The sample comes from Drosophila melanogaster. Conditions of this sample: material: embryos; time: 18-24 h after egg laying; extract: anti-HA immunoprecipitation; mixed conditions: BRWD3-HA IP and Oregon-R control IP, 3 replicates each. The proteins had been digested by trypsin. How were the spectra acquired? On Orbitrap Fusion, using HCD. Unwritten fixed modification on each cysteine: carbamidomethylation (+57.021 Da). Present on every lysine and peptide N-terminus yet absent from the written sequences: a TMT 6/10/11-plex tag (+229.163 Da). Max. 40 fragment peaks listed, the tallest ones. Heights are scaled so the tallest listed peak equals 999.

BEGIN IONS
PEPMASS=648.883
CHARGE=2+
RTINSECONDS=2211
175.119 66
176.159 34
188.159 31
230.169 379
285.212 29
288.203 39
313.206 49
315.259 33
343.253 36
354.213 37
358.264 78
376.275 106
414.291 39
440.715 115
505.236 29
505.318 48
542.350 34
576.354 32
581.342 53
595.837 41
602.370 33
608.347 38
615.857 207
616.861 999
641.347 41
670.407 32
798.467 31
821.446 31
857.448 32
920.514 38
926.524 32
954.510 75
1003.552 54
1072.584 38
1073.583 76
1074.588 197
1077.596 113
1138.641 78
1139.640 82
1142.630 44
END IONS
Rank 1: IAQQQQPVR
Confidence in the match: strong, 90%
Calculated mass: 1295.7513 Da
Intensity explained: 22%
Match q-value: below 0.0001
Precursor neutral mass: 1295.751 Da
Ions assigned: y1 at 175.119, intact tag at 230.169, a1 at 315.259, b1 at 343.253, y3-17 at 354.213, b2 at 414.291, b3 at 542.350, b4 at 670.407, b5 at 798.467, b6 at 926.524, y8 at 954.510